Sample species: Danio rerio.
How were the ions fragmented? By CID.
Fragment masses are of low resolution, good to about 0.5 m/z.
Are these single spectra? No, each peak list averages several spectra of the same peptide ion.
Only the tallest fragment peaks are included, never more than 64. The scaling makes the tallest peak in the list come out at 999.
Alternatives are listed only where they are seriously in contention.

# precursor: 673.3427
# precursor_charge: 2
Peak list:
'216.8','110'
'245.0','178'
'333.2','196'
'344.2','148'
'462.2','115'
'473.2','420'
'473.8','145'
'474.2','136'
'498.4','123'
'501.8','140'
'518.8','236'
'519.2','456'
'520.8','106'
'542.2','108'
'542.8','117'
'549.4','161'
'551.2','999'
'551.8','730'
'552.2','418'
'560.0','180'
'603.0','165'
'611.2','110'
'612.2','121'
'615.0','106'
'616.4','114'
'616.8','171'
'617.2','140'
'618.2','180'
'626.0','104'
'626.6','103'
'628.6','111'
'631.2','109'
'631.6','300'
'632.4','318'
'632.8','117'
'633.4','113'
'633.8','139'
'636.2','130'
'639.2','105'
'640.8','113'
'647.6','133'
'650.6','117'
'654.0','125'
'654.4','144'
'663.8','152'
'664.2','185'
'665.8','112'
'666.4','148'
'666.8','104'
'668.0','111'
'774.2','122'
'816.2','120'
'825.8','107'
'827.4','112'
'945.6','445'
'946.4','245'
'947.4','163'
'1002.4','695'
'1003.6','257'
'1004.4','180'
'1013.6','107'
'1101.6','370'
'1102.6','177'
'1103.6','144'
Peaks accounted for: 333.2: y3 +ASR, 462.2: y4 +E, 519.2: y5 +G, 632.4: y6 +I, 945.6: y9 +PSE, 473.2: y9^2, 1002.4: y10 +G, 501.8: y10^2, 1101.6: y11 +V, 551.2: y11^2, 616.8: y12^2 +M, 245.0: b2 +IM, 344.2: b3 +V, 498.4: b5 +GP, 827.4: b8 +SEI, 1013.6: b10 +GE, 664.2: p-18^2, 946.4: y9+i, 1003.6: y10+i, 1102.6: y11+i
Sequence: IMVGPSEIGEASR
Match confidence: 0.99
Alternatives: none
Mods: none
Formula: C56H96N16O20S
Calculated mass: 1344.6708 Da
Bond coverage: 9 of 12
Order not fixed by the main ion series: S6-E7, A11-R13